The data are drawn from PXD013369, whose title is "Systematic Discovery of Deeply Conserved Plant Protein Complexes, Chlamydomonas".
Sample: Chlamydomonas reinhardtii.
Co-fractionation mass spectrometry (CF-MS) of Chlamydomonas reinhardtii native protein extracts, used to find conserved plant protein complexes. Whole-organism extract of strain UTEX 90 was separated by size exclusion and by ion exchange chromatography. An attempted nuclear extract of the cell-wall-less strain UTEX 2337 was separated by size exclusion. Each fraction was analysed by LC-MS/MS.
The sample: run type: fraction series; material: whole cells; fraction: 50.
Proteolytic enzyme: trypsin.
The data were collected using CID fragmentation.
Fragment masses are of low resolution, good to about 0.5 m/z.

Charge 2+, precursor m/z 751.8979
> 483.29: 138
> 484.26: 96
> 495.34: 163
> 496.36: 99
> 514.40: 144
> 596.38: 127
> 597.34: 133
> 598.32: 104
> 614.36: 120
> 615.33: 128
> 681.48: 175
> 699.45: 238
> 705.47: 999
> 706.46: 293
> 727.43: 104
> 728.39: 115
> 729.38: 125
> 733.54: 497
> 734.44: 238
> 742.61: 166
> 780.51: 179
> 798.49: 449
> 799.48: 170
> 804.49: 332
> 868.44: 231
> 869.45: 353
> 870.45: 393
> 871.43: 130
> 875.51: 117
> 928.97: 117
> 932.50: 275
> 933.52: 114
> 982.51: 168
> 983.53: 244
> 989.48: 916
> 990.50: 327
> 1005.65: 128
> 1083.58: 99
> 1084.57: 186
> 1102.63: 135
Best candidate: EVTALGGAVPISC(cam)TK
Assignment confidence: 99%
Mods: carbamidomethylation on C13; Precursor error: +0.1 ppm; Matched intensity: 54%; Backbone bonds with an ion: 6 of 14; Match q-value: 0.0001; Source protein: VWFA domain-containing protein (CHLRE_09g401900v5, A0A2K3DCR6); Location: 882-896; Organism: Chlamydomonas reinhardtii; Precursor neutral mass: 1501.781 Da; Order taken from the database: E1-A4, P10-K15
Peaks accounted for: 495.34 [y4+ or y10++] | 514.40 [b5+] | 681.48 [b8-H2O+] | 699.45 [b8+] | 705.47 [y6+] | 706.46 [y6+ iso1] | 780.51 [b9-H2O+] | 798.49 [b9+] | 799.48 [b9+ iso1] | 804.49 [y7+] | 875.51 [y8+] | 932.50 [y9+] | 933.52 [y9+ iso1] | 989.48 [y10+] | 990.50 [y10+ iso1] | 1102.63 [y11+]